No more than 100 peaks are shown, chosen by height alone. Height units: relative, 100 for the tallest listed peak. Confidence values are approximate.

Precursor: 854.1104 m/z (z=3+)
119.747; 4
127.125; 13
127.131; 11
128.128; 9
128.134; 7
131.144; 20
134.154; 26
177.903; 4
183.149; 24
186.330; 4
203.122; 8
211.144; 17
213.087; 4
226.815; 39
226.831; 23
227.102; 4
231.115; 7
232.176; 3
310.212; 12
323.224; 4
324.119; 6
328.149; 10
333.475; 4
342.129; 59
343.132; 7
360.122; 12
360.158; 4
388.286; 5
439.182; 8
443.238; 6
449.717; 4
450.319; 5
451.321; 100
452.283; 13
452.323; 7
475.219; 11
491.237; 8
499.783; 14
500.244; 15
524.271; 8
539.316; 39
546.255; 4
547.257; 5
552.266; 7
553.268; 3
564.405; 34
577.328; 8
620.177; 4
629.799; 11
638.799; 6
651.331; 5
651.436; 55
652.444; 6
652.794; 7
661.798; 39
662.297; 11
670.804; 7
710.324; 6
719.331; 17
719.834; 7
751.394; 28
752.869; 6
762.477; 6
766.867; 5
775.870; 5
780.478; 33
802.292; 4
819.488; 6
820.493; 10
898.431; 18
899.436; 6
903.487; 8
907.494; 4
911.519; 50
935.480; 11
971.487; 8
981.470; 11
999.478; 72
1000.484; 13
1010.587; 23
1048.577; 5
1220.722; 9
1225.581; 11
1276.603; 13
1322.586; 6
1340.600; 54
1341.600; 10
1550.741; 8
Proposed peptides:
  [TMTpro]-FSPDM[Oxidation]TPEDPIVMESIK[TMTpro]: firm, 99%
Precursor mass error: -0.2 ppm
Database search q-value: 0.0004
Precursor neutral mass: 2559.309 Da
Order taken from the database: P3-D4, P7-E8, P10-I11
Peaks accounted for:
mz,ion
127.125,reporter
127.131,reporter
128.128,reporter
128.134,reporter
131.144,reporter
134.154,reporter
183.149,int PI-CO
203.122,int VM-CO
211.144,int PI
213.087,int PD
227.102,int PE
231.115,int VM
310.212,int PIV
324.119,int PED-H2O
328.149,int TPE
342.129,int PED
343.132,int PED isotope
360.122,int PDM[Oxidation]
360.158,int VME
439.182,int PEDP
451.321,y1
452.283,b1
452.323,y1 isotope
539.316,b2
552.266,int PEDPI
553.268,int PEDPI isotope
564.405,y2
651.331,int PEDPIV
651.436,y3
652.444,y3 isotope
751.394,b4
780.478,y4
898.431,b5
899.436,b5 isotope
911.519,y5
935.480,b6-CH4SO
971.487,a6
981.470,b6-H2O
999.478,b6
1000.484,b6 isotope
1010.587,y6
1220.722,y8
1225.581,b8
1276.603,b9-CH4SO
1322.586,b9-H2O
1340.600,b9
1341.600,b9 isotope
1550.741,b11

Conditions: The digestion used trypsin. Note that the instrument was Orbitrap Fusion Lumos.